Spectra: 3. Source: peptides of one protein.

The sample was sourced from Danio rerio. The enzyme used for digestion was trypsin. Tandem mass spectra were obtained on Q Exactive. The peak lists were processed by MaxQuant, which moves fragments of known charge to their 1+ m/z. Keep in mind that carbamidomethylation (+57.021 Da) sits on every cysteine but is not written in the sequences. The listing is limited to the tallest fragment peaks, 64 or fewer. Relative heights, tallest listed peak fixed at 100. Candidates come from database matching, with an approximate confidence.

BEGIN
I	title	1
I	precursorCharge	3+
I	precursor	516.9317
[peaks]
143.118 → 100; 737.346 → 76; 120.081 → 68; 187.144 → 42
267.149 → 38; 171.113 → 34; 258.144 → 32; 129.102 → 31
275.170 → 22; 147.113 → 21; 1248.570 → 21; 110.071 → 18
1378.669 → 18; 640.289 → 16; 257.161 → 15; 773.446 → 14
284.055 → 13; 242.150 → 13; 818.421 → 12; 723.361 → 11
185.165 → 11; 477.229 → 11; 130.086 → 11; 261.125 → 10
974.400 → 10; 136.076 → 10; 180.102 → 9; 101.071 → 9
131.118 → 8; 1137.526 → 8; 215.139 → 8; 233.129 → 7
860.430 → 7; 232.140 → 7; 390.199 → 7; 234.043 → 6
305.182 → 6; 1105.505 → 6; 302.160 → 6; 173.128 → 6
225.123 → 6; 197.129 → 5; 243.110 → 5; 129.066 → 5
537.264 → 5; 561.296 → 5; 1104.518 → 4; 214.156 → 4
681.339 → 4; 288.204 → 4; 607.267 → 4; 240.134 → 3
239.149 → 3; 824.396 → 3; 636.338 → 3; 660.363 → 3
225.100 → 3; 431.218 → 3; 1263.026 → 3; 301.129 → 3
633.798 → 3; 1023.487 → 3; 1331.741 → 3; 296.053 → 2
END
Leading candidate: AVLQNYHSVFDQK (0.99)
Matched peaks: 101.07 -> immonium Q, 110.07 -> immonium H, 120.08 -> immonium F, 129.10 -> y1-H2O, 130.09 -> y1-NH3, 136.08 -> immonium Y, 143.12 -> a2, 147.11 -> y1, 171.11 -> b2, 214.16 -> internal LQ-CO, 225.10 -> internal HS, 242.15 -> internal LQ, 243.11 -> internal QN, 257.16 -> y2-H2O, 258.14 -> y2-NH3, 275.17 -> y2, 301.13 -> internal YH, 390.20 -> y3, 537.26 -> y4, 636.34 -> y5, 681.34 -> y11-NH3(2+), 723.36 -> y6, 860.43 -> y7, 1023.49 -> y8, 1137.53 -> y9, 1248.57 -> y10-NH3, 1378.67 -> y11

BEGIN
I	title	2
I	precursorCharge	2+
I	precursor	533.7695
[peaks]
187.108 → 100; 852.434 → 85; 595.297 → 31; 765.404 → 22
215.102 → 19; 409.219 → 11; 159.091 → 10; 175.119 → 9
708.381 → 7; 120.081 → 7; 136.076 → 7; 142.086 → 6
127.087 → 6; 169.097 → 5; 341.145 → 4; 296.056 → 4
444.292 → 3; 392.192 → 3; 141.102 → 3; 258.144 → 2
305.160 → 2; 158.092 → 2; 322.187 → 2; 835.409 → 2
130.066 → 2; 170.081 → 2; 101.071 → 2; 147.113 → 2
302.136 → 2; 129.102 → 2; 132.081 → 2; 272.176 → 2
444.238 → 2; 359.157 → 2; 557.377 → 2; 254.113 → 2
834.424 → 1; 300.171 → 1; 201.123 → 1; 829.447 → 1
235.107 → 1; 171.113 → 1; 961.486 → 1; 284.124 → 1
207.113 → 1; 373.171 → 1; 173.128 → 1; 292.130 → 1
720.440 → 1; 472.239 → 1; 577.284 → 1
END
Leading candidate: DVSGLWSFR (0.99)
Matched peaks: 120.08 -> immonium F, 158.09 -> y1-NH3, 159.09 -> immonium W, 171.11 -> internal GL, 175.12 -> y1, 187.11 -> a2, 207.11 -> internal SF-CO, 215.10 -> b2, 235.11 -> internal SF, 258.14 -> internal SGL, 272.18 -> internal LW-CO, 284.12 -> b3-H2O, 300.17 -> internal LW, 302.14 -> b3, 305.16 -> y2-NH3, 322.19 -> y2, 341.15 -> b4-H2O, 359.16 -> b4, 392.19 -> y3-NH3, 409.22 -> y3, 472.24 -> b5, 577.28 -> y4-H2O, 595.30 -> y4, 708.38 -> y5, 765.40 -> y6, 834.42 -> y7-H2O, 835.41 -> y7-NH3, 852.43 -> y7

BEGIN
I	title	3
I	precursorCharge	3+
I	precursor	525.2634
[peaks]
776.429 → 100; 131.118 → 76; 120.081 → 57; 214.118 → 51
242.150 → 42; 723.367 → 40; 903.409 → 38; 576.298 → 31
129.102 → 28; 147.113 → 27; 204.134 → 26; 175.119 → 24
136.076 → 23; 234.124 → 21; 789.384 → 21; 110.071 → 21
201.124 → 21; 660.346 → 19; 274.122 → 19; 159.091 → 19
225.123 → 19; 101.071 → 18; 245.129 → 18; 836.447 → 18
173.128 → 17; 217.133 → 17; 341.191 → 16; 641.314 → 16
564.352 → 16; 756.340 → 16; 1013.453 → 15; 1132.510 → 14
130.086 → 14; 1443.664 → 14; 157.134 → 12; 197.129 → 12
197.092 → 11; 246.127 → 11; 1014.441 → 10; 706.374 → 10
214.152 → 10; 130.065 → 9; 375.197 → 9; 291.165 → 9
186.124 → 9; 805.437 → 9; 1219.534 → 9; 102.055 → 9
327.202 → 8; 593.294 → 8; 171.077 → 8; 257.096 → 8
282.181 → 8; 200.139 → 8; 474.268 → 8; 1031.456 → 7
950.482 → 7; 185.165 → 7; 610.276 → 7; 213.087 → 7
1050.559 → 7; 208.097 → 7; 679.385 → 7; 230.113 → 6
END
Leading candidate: LQLSTQFDNWHGK (0.99)
Matched peaks: 101.07 -> immonium Q, 110.07 -> immonium H, 120.08 -> immonium F, 129.10 -> y1-H2O, 130.09 -> y1-NH3, 147.11 -> y1, 159.09 -> immonium W, 186.12 -> y2-H2O, 204.13 -> y2, 214.15 -> a2, 225.12 -> b2-NH3, 242.15 -> b2, 341.19 -> y3, 610.28 -> y10(2+), 641.31 -> y5, 756.34 -> y6, 903.41 -> y7, 1013.45 -> y8-H2O, 1014.44 -> y8-NH3, 1031.46 -> y8, 1132.51 -> y9, 1219.53 -> y10, 1443.66 -> y12-NH3

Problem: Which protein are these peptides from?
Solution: Beta-glucuronidase (gusb, F1QGS9).

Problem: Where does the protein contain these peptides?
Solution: DVSGLWSFR (43-51), LQLSTQFDNWHGK (518-530), AVLQNYHSVFDQK (563-575).

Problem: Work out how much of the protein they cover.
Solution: Coverage: 35 of 644 residues, 5%.